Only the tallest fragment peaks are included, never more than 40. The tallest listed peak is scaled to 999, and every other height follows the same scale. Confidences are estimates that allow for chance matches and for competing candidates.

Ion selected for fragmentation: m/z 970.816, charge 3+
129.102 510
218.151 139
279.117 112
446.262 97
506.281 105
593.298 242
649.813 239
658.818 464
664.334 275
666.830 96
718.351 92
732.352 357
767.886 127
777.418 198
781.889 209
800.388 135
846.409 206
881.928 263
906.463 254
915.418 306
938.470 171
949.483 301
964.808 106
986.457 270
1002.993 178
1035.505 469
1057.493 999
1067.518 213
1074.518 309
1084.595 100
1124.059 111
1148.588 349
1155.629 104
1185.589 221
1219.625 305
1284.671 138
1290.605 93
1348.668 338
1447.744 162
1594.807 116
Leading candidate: AGAERVSEDAAKMFVEALEEIAM[Oxidation]DIAK - firm
Modifications: oxidation on M23 | Molecular formula: C124H204N32O44S2 | Theoretical neutral mass: 2909.4151 Da | Backbone bonds with an ion: 18 of 26 | Source protein: Archaeal histone A (HMmA, Q6M085) | Position in protein: 16-42 | Order not fixed by the main ion series: A1-E8, A26-K27
Peak labels:
129.102 y1-H2O
218.151 y2
279.117 internal MF
446.262 y4
506.281 internal KMFV
593.298 y5
649.813 b13-H2O++
658.818 b13++
664.334 y6
732.352 b14++
777.418 y7
781.889 b15++
800.388 b8
846.409 b16++
881.928 b17++
906.463 y8
915.418 b9
938.470 b18++
949.483 precursor-CH4SO+++
964.808 precursor-H2O+++
986.457 b10
1002.993 b19++
1035.505 y9
1057.493 b11
1067.518 b20++
1084.595 y10-CH4SO
1124.059 b21++
1148.588 y10
1155.629 y11-CH4SO
1185.589 b12
1219.625 y11
1284.671 y12-CH4SO
1290.605 b24++
1348.668 y12
1447.744 y13
1594.807 y14

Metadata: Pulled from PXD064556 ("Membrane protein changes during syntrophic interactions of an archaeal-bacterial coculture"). The study covers Nitratidesulfovibrio vulgaris str. Hildenborough and Methanococcus maripaludis S2. The proteins were cleaved with trypsin. Spectra were recorded on Orbitrap Exploris 480 using HCD fragmentation.